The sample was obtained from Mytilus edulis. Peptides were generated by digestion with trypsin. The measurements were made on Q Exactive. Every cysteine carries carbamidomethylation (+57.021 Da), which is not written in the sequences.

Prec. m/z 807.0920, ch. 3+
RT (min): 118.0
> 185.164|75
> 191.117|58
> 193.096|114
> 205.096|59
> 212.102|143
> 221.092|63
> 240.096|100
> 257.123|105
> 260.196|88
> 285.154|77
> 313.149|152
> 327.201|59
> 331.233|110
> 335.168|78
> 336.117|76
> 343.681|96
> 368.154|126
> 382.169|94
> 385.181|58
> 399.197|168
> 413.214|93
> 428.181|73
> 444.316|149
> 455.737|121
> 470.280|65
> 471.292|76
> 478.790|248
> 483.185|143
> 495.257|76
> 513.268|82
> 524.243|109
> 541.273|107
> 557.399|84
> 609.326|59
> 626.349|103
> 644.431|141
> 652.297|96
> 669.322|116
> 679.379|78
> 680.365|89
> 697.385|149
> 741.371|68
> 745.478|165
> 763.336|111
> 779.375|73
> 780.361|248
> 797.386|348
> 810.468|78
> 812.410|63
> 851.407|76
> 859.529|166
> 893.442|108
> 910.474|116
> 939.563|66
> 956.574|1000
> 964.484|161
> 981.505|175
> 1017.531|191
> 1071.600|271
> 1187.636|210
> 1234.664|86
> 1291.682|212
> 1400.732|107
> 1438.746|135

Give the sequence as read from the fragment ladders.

Taking the precursor at m/z 807.0920 with its charge of 3+, we get a neutral mass of 2418.254 Da.

y series | from C-terminus | start H2O + H+ (19.018):
y2 260.196: +241.178 = possibly K + L/I (order not shown)
y3 331.233: +71.037 = A
y4 444.316: +113.083 = L/I
y5 557.399: +113.083 = L/I
y6 644.431: +87.032 = S
y7 745.478: +101.047 = T
y8 859.529: +114.051 = N
y9 956.574: +97.045 = P
y10 1071.600: +115.026 = D
y11 1234.664: +163.064 = Y
y12 1291.682: +57.018 = G
y13 1438.746: +147.064 = F
Step from the last y ion to MH+: 980.52 = an unassigned stretch

Here is the b series, read from the N-terminus and starting from a proton (1.007):
b(n) 285.154: +284.147 = possibly F + H, or Q + R (order not shown)
b(n) 413.214: +128.060 = Q
b(n) 541.273: +128.059 = Q
b(n) 669.322: +128.049 = Q
b(n) 797.386: +128.064 = Q
b(n) 910.474: +113.088 = L/I
b(n) 981.505: +71.031 = A

From these steps alone: (284.147 Da)QQQQLAFGYDPNTSLLA(241.178 Da). I and L are not distinguished.

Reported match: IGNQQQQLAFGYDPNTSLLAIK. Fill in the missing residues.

284.147 Da is IGN, whose residues add up to 284.148.
241.178 Da is IK, whose residues add up to 241.179.
The whole peptide comes to 2418.254 Da, against 2418.254 measured.

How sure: almost certain
Explained peaks: 193.10 internal-GY-CO; 205.10 internal-FG; 212.10 internal-PN; 221.09 internal-GY; 257.12 internal-QQ; 260.20 y2; 285.15 b3; 313.15 internal-PNT; 331.23 y3; 336.12 internal-GYD; 385.18 internal-QQQ; 413.21 b4; 444.32 y4; 470.28 y9-NH3++; 478.79 y9++; 483.19 internal-FGYD; 513.27 internal-PNTSL; 524.24 b5-NH3; 541.27 b5; 557.40 y5; 609.33 y11-NH3++; 626.35 internal-PNTSLL; 644.43 y6; 652.30 b6-NH3; 669.32 b6; 745.48 y7; 779.38 b7-H2O; 780.36 b7-NH3; 797.39 b7; 859.53 y8; 893.44 b8-NH3; 910.47 b8; 956.57 y9; 964.48 b9-NH3; 981.51 b9; 1071.60 y10; 1234.66 y11; 1291.68 y12; 1438.75 y13